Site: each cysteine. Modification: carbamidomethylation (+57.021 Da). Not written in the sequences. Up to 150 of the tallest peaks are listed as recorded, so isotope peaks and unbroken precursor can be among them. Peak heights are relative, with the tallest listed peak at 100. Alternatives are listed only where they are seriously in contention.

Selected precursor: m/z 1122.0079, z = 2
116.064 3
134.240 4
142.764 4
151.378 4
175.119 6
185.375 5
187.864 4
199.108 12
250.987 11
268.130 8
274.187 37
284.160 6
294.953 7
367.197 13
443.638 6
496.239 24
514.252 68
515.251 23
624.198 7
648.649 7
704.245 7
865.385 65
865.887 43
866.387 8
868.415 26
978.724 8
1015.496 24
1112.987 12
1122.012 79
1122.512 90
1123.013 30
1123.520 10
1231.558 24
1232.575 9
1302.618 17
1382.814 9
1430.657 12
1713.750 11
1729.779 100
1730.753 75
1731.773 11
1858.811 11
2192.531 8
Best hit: TPSVEPSDQASEFSASFSDVR - very strong, 99%
PTMs: none; Molecular formula: C95H143N25O38; Monoisotopic mass: 2242.0026 Da; Explained intensity: 76%; Backbone bonds with an ion: 9 of 20; Order not shown by the fragments: T1-P2, S3-V4, P6-D8, Q9-A10, S11-E12, S14-D19
Peak labels: y1 = 175.119 | y2 = 274.187 | y8 = 868.415 | y9 = 1015.496 | y11 = 1231.558 | y13 = 1430.657 | y16 = 1729.779 | y16(2+) = 865.385 | y17 = 1858.811 | b2 = 199.108 | b5 = 514.252 | b3-H2O = 268.130 | b4-H2O = 367.197 | b5-H2O = 496.239 | prec(2+) = 1122.012 | internal PSV = 284.160 | b5+i = 515.251 | y16(2+)+i = 865.887 | y16(2+)+2i = 866.387 | prec(2+)+i = 1122.512 | prec(2+)+2i = 1123.013 | prec(2+)+3i = 1123.520

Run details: Taxon: Homo sapiens. The fragments were produced by HCD.